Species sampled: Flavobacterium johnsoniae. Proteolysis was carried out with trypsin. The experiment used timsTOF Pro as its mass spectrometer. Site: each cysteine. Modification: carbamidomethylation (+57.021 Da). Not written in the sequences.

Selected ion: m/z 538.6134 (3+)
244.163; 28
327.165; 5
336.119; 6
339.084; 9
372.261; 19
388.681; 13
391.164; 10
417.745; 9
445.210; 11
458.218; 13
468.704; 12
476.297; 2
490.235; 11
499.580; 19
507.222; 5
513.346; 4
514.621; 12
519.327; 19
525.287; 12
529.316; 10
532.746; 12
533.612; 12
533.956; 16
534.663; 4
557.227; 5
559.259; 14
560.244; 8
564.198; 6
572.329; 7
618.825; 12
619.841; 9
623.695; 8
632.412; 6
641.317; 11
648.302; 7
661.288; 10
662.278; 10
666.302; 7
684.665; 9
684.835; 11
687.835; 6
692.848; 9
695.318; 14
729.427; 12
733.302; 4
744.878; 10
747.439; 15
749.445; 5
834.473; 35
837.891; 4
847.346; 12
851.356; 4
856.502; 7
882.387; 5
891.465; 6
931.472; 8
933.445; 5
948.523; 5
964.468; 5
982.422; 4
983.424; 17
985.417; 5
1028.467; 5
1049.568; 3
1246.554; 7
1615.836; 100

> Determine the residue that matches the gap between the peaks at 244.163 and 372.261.
gap=128.098; residue=lysine (K); residue mass=128.095

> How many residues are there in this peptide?
14 residues long.

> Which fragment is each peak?
| m/z | ion |
|---|---|
| 244.163 | y2 |
| 327.165 | b3-H2O |
| 336.119 | internal DGY |
| 372.261 | y3 |
| 417.745 | y7(2+) |
| 519.327 | y4 |
| 525.287 | y9(2+) |
| 632.412 | y5 |
| 648.302 | b6-H2O |
| 666.302 | b6 |
| 692.848 | y12(2+) |
| 729.427 | y6-H2O |
| 747.439 | y6 |
| 834.473 | y7 |
| 931.472 | y8-NH3 |
| 948.523 | y8 |
| 982.422 | b9 |
| 1049.568 | y9 |

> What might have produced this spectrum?
TKDGYTNSDIFKPK
Confidence: 0.99

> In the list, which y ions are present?
y2, y3, y4, y5, y6, y7, y8, y9 and y12.

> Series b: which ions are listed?
b6 and b9.

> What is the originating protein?
Uncharacterized protein (BKM63_07670, A0A1J7BVU3), residues 143 to 156; the same sequence is also encoded elsewhere (other genes: 1).